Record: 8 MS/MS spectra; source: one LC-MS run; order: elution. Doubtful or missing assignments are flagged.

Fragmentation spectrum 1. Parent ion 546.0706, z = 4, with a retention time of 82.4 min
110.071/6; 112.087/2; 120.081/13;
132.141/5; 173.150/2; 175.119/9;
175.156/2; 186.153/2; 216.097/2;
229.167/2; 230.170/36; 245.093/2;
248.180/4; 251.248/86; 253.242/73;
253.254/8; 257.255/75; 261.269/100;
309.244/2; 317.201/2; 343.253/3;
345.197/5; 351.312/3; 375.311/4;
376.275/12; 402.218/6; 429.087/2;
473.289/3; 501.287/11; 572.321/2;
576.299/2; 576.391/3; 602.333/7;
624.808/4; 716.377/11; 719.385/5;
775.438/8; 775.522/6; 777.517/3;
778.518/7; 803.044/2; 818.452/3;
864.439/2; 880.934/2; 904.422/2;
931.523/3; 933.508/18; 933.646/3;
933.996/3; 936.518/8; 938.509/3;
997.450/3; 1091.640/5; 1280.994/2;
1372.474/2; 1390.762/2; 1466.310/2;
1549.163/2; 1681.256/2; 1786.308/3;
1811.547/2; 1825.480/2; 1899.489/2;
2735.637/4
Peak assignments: 376.275 -> y(1) +K[+229.1629], 933.646 -> y(4) +SLK[+229.1629], 345.197 -> b(1) +[+229.1629]-D, 402.218 -> b(2) +G, 501.287 -> b(3) +V, 602.333 -> b(4) +T, 716.377 -> b(5) +N, 624.808 -> b(9)(2+), 317.201 -> a(1), 473.289 -> a(3), 112.087 -> immonium R-NH3, 120.081 -> immonium F, 230.170 -> cleaved tag
Sequence: [+229.1629]-DGVTNFNRN[+0.9840]SLK[+229.1629]K[+229.1629] 0.45; else [+229.1629]-DGVTNFN[+0.9840]RNSLK[+229.1629]K[+229.1629] 0.25; else none of these 0.30

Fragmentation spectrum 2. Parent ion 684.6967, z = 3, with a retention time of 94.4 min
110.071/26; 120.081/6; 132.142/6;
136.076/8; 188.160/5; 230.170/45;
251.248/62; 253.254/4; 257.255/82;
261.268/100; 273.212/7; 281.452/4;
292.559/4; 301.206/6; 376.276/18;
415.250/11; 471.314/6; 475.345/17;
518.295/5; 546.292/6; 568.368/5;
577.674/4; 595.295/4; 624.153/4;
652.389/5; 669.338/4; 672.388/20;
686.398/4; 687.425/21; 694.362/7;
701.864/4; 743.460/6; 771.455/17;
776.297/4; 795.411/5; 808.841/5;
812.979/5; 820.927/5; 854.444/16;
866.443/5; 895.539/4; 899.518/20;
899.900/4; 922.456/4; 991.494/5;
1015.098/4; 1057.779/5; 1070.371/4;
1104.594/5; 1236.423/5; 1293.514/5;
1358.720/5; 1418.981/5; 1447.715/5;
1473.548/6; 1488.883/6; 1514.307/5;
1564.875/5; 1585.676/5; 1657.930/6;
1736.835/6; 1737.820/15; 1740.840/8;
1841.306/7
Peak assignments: 376.276 -> y(1) +K[+229.1629], 475.345 -> y(2) +V, 687.425 -> y(4) +PD, 1358.720 -> y(11), 301.206 -> b(1) +[+229.1629]-A, 415.250 -> b(2) +N, 546.292 -> b(3) +M, 922.456 -> b(7), 273.212 -> a(1), 518.295 -> a(3), 120.081 -> immonium F, 230.170 -> cleaved tag
Sequence: [+229.1629]-ANMFTAGNGDRPDVK[+229.1629] with an M+1 precursor 0.90
Molecular formula: C82[13C]8H145N23[15N]2O27S; Calculated monoisotopic mass: 2050.0672 Da; Share of listed intensity explained: 21%; Protein: Collagen, type VI, alpha (MGAL_10B022863, A0A8B6H779); Organism: Mytilus galloprovincialis; Residues whose order the peaks leave open: T5-G7, N8-R11, P12-D13

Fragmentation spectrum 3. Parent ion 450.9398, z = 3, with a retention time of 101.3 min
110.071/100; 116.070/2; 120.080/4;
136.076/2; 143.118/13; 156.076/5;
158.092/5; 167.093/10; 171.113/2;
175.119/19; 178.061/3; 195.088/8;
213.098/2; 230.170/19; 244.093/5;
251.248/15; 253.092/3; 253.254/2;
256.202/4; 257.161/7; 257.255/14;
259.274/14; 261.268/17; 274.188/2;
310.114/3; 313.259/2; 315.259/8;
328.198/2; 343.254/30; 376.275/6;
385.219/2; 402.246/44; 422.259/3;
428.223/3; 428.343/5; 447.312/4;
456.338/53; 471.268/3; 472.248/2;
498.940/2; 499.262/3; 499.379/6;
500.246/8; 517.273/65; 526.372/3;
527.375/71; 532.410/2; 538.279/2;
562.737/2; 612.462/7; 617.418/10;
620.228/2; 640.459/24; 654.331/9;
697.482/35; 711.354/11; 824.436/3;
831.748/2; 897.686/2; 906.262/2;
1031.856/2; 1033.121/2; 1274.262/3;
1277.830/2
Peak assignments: 175.119 -> y(1) +R, 274.188 -> y(2) +V, 402.246 -> y(4) +GA, 517.273 -> y(5) +N[+0.9840], 654.331 -> y(6) +H, 711.354 -> y(7) +G, 824.436 -> y(8) +L, 343.254 -> b(1) +[+229.1629]-L, 456.338 -> b(2) +L, 527.375 -> b(3) +A, 640.459 -> b(4) +L, 697.482 -> b(5) +G, 158.092 -> y(1)-NH3, 257.161 -> y(2)-NH3, 328.198 -> y(3)-NH3, 385.219 -> y(4)-NH3, 500.246 -> y(5)-NH3, 315.259 -> a(1), 428.343 -> a(2), 499.379 -> a(3), 612.462 -> a(4), 143.118 -> int(LG-CO), 167.093 -> int(GH-CO), 171.113 -> int(LG), 195.088 -> int(GH), 244.093 -> int(N[+0.9840]GA), 253.092 -> int(HN[+0.9840]), 310.114 -> int(GHN[+0.9840]), 110.071 -> immonium H, 230.170 -> cleaved tag
Sequence: [+229.1629]-LLALGHN[+0.9840]GAVR 0.99
Molecular formula: C57[13C]4H104N17[15N]O16; Calculated monoisotopic mass: 1349.7982 Da; Share of listed intensity explained: 80%; Protein: Cleavage stimulation factor 50 kDa subunit (MGAL_10B050258, A0A8B6HE67); Organism: Mytilus galloprovincialis; Residues whose order the peaks leave open: G8-A9

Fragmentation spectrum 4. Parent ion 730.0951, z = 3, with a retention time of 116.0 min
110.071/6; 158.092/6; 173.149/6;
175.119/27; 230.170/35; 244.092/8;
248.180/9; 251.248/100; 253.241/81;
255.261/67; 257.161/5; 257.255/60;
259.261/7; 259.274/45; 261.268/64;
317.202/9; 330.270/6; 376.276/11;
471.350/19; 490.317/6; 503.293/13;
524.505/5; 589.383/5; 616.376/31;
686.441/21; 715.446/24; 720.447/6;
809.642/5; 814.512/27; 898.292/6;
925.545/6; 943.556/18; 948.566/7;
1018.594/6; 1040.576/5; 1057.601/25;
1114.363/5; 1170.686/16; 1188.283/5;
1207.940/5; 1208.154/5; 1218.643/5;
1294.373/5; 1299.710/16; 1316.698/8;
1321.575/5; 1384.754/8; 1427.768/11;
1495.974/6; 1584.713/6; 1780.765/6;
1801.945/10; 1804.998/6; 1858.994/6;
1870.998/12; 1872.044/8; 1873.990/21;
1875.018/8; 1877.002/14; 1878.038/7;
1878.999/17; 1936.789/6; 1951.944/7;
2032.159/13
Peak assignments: 175.119 -> y(1) +R, 503.293 -> y(5), 616.376 -> y(6) +I, 715.446 -> y(7) +V, 814.512 -> y(8) +V, 943.556 -> y(9) +E, 1057.601 -> y(10) +N, 1170.686 -> y(11) +L, 1299.710 -> y(12) +E, 1427.768 -> y(13) +Q, 317.202 -> b(1) +[+229.1629]-S, 1018.594 -> b(5), 158.092 -> y(1)-NH3, 257.161 -> y(2)-NH3, 925.545 -> y(9)-H2O, 1040.576 -> y(10)-NH3, 230.170 -> cleaved tag
Sequence: [+229.1629]-SSK[+229.1629]QELNEVVIASAVR 0.99
Molecular formula: C89[13C]8H168N24[15N]2O30; Calculated monoisotopic mass: 2187.2629 Da; Share of listed intensity explained: 27%; Residues whose order the peaks leave open: S2-K3, A12-V15

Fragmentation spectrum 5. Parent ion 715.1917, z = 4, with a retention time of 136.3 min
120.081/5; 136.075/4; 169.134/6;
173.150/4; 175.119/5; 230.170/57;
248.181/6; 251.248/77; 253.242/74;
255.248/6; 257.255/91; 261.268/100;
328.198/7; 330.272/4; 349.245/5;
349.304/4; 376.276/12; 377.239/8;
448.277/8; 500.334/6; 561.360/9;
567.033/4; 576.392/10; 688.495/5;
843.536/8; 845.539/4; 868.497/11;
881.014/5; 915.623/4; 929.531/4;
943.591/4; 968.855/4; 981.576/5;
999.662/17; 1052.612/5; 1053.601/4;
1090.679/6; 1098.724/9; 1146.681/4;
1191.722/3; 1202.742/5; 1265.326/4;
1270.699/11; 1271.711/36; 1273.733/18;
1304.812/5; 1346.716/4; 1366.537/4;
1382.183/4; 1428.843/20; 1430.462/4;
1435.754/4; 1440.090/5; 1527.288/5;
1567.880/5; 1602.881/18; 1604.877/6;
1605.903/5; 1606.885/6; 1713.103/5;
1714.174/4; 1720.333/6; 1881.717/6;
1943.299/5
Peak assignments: 376.276 -> y(1) +K[+229.1629], 1090.679 -> y(5), 1191.722 -> y(6) +T, 1304.812 -> y(7) +L, 999.662 -> b(5), 500.334 -> b(5)(2+), 1098.724 -> b(6) +V, 230.170 -> cleaved tag
Sequence: [+229.1629]-AVK[+229.1629]LEVPVGSN[+0.9840]LTEDK[+229.1629]IK[+229.1629] 0.65; else none of these 0.35

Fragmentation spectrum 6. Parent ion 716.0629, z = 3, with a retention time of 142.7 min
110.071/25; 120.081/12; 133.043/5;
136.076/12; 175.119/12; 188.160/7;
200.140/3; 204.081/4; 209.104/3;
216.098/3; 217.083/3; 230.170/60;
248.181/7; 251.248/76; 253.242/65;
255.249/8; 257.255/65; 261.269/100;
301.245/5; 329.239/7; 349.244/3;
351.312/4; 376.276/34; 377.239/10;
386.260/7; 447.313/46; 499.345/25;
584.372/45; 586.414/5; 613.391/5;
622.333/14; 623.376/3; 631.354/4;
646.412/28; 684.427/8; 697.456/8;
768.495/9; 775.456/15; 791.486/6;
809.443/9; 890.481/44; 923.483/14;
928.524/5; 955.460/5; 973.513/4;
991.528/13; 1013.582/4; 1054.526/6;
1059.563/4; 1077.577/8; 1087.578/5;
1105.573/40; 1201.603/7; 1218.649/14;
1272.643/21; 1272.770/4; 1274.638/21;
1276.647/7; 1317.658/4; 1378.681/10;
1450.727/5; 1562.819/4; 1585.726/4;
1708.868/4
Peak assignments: 376.276 -> y(1) +K[+229.1629], 447.313 -> y(2) +A, 584.372 -> y(3) +H, 697.456 -> y(4) +I, 768.495 -> y(5) +A, 928.524 -> y(6) +C[+57.0215], 329.239 -> b(1) +[+229.1629]-V, 386.260 -> b(2) +G, 499.345 -> b(3) +L, 646.412 -> b(4) +F, 775.456 -> b(5) +E, 890.481 -> b(6) +D, 991.528 -> b(7) +T, 1105.573 -> b(8) +N, 1218.649 -> b(9) +L, 1378.681 -> b(10) +C[+57.0215], 1562.819 -> b(12) +AI, 973.513 -> b(7)-H2O, 301.245 -> a(1), 1077.577 -> a(8), 110.071 -> immonium H, 120.081 -> immonium F, 133.043 -> immonium C(cam), 230.170 -> cleaved tag
Sequence: [+229.1629]-VGLFEDTNLC[+57.0215]AIHAK[+229.1629] 0.99
Molecular formula: C90[13C]8H158N22[15N]2O27S; Calculated monoisotopic mass: 2145.1658 Da; Share of listed intensity explained: 46%; Residues whose order the peaks leave open: none

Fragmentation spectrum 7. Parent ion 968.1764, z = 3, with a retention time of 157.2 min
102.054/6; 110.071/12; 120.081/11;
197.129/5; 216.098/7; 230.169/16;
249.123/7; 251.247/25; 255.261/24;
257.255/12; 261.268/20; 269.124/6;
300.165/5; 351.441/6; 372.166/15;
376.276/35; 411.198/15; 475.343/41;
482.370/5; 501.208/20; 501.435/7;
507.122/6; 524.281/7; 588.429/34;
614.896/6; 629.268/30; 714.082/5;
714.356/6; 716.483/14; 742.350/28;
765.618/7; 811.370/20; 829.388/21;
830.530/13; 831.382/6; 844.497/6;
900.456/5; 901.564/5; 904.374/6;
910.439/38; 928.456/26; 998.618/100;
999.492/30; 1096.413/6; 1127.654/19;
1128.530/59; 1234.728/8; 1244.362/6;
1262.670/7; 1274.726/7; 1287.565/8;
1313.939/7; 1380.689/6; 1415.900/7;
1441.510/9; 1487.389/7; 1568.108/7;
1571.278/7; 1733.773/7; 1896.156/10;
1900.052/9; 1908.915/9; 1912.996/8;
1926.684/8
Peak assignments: 376.276 -> y(1) +K[+229.1629], 475.343 -> y(2) +V, 588.429 -> y(3) +L, 716.483 -> y(4) +Q, 830.530 -> y(5) +N, 901.564 -> y(6) +A, 998.618 -> y(7) +P, 1127.654 -> y(8) +E, 1274.726 -> y(9) +F, 372.166 -> b(3) +AYH, 501.208 -> b(4) +E, 629.268 -> b(5) +Q, 742.350 -> b(6) +L, 829.388 -> b(7) +S, 928.456 -> b(8) +V, 999.492 -> b(9) +A, 1128.530 -> b(10) +E, 811.370 -> b(7)-H2O, 910.439 -> b(8)-H2O, 714.356 -> a(6), 900.456 -> a(8), 216.098 -> int(TN), 249.123 -> int(TF), 411.198 -> int(PANQ), 524.281 -> int(PANQL), 102.054 -> immonium E, 110.071 -> immonium H, 120.081 -> immonium F, 230.169 -> cleaved tag
Sequence: AYHEQLSVAEITNATFEPANQLVK[+229.1629] 0.99
Molecular formula: C127[13C]4H205N32[15N]O41; Calculated monoisotopic mass: 2901.5075 Da; Share of listed intensity explained: 69%; Protein: Uncharacterized protein (MGAL_10B059494, A0A8B6EB88); Organism: Mytilus galloprovincialis; Residues whose order the peaks leave open: A1-H3, I11-T15

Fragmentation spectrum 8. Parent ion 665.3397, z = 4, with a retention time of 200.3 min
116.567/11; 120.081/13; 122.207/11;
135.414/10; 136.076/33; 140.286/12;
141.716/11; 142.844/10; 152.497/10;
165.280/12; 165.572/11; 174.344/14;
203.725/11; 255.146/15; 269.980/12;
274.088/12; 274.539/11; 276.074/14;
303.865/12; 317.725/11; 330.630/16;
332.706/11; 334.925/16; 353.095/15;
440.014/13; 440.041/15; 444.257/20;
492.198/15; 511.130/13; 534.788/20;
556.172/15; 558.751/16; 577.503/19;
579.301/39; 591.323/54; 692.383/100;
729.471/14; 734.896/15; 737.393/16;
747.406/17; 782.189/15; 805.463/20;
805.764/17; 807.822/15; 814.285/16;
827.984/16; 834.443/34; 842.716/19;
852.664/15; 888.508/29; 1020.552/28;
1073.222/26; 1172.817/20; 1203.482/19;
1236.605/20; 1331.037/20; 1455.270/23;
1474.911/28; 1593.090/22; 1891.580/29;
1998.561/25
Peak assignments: 444.257 -> y(4), 591.323 -> y(5) +F, 747.406 -> y(7) +GV, 834.443 -> y(8) +S, 579.301 -> b(3) +[+229.1629]-FDS, 692.383 -> b(4) +I, 805.463 -> b(5) +L, 1020.552 -> b(7) +TN, 255.146 -> y(2)-NH3, 888.508 -> b(6)-H2O, 120.081 -> immonium F, 136.076 -> immonium Y
Sequence: [+229.1629]-FDSILTNIGN[+0.9840]GYNANSGVFTAPR 0.65; else [+229.1629]-FDSILTNIGNGYN[+0.9840]ANSGVFTAPR 0.15; else [+229.1629]-FDSILTNIGNGYNAN[+0.9840]SGVFTAPR 0.10

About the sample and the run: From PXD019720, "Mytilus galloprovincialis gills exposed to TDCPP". Species of origin: Mytilus galloprovincialis. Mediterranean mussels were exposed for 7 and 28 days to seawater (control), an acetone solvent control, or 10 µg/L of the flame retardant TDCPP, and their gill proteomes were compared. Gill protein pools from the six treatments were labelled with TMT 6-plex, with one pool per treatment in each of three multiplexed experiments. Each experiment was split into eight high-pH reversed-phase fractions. Sample conditions: run type: fraction series; material: gills; mixed conditions: control, solvent control (acetone) and TDCPP 10 µg/L at 7 and 28 days; extract: high pH reversed-phase peptide fraction; fraction: fraction 6. The peptides result from digestion with trypsin. For these measurements the instrument was LTQ Orbitrap Elite.